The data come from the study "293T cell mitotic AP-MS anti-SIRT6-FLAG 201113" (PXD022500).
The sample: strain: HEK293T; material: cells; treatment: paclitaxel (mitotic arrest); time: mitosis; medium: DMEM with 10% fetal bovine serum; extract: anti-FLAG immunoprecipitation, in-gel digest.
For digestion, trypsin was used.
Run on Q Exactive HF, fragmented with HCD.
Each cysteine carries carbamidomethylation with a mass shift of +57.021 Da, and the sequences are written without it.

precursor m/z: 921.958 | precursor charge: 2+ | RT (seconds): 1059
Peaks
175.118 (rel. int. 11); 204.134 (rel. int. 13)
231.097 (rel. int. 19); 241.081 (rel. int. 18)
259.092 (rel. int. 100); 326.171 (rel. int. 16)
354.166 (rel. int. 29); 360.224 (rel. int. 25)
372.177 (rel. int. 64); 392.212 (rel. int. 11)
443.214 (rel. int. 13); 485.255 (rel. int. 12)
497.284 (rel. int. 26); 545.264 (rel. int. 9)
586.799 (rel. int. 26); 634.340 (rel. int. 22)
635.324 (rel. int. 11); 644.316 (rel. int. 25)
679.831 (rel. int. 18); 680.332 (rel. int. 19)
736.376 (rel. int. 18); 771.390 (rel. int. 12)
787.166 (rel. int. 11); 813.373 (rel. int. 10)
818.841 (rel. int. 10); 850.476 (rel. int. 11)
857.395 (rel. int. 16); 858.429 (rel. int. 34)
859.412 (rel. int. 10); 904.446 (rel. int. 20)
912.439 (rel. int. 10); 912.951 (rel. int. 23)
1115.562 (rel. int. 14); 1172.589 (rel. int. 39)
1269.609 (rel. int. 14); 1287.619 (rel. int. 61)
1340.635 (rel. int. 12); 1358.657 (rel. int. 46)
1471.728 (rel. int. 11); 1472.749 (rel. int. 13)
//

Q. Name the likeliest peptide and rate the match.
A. EEILAN[Deamidated]GGSLSHHHGVGK
Conf.: 99%

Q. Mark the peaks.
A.
m/z 204.134: y2
m/z 231.097: a2
m/z 241.081: b2-H2O
m/z 259.092: b2
m/z 354.166: b3-H2O
m/z 360.224: y4
m/z 372.177: b3
m/z 485.255: b4
m/z 497.284: y5
m/z 586.799: y12++
m/z 634.340: y6
m/z 644.316: y13++
m/z 679.831: y14++
m/z 680.332: y14++ iso1
m/z 736.376: y15++
m/z 858.429: y8
m/z 912.951: prec-H2O++
m/z 1115.562: y11
m/z 1172.589: y12
m/z 1269.609: y13-H2O
m/z 1287.619: y13
m/z 1340.635: y14-H2O
m/z 1358.657: y14
m/z 1471.728: y15

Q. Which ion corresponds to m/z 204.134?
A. mz=204.134; ion=y2; description=the last 2 residues (GK), charge 1+